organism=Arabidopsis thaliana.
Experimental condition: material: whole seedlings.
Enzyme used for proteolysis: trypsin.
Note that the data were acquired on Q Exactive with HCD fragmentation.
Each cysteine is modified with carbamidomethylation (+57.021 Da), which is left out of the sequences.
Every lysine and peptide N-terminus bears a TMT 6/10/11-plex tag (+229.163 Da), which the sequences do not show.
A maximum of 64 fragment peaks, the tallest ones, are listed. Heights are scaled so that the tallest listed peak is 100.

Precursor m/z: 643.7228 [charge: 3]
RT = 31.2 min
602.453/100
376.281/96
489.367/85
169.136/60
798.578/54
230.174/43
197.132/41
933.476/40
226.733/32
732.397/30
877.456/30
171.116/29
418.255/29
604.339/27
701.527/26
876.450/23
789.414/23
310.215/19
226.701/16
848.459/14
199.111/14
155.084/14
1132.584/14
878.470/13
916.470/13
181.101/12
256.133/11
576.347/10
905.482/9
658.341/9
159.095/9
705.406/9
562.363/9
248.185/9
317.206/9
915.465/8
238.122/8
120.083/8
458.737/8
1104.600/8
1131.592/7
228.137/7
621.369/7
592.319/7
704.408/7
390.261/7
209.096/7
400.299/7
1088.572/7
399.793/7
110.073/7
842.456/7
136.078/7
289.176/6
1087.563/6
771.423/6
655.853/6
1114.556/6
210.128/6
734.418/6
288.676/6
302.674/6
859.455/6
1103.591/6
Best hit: STWQGSGPTPVLIK [very strong, 99%]
Calculated monoisotopic mass: 1928.1137 Da; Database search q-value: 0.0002; Measured neutral mass: 1928.147 Da; Residues whose order the peaks leave open: P8-T9
Peaks accounted for: y1 = 376.281 | y2 = 489.367 | y3 = 602.453 | y4 = 701.527 | y5 = 798.578 | y5^2 = 399.793 | b1 = 317.206 | b2 = 418.255 | b3 = 604.339 | b4 = 732.397 | b5 = 789.414 | b6 = 876.450 | b7 = 933.476 | b9 = 1131.592 | y9-NH3^2 = 562.363 | b7-H2O = 915.465 | b9-NH3 = 1114.556 | a2 = 390.261 | a3 = 576.347 | a4 = 704.408 | a6 = 848.459 | a7 = 905.482 | a9 = 1103.591 | int GP = 155.084 | int PV-CO = 169.136 | int PT-CO = 171.116 | int PT-H2O = 181.101 | int PV = 197.132 | int PT = 199.111 | int GPT-H2O = 238.122 | int GPT = 256.133 | int PVL = 310.215 | immonium W = 159.095 | tag ion = 230.174 | y5^2 iso1 = 400.299 | a9 iso1 = 1104.600